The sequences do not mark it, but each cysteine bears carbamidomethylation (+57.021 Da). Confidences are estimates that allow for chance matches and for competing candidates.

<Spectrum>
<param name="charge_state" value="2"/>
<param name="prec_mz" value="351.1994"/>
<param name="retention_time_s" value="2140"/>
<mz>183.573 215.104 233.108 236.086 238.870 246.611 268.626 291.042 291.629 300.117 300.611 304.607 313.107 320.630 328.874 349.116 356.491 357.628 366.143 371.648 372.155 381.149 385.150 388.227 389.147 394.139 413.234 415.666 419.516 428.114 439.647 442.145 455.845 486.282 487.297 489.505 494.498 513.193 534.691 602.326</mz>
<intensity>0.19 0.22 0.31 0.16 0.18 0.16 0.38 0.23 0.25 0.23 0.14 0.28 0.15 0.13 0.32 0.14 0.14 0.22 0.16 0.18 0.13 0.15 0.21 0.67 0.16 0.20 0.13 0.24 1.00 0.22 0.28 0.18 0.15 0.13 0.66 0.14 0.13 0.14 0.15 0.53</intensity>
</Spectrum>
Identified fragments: y4 = 388.23, y5 +V = 487.30, y6 +D = 602.33, b2 +VD = 215.10
Likeliest peptide: VDVGVGR [secure]
PTMs: none
Precursor error: -3.6 ppm
Intensity explained: 21%
Backbone bonds with an ion: 3 of 6
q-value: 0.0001
Species: Cuniculiplasma divulgatum
Order not fixed by the main ion series: G4-R7

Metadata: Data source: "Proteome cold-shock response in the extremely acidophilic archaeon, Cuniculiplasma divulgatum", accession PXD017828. The sample was taken from Cuniculiplasma divulgatum. Recorded for this sample: strain: S5 (JCM 30642T); material: cells; medium: modified DSMZ medium 88. enzyme=trypsin.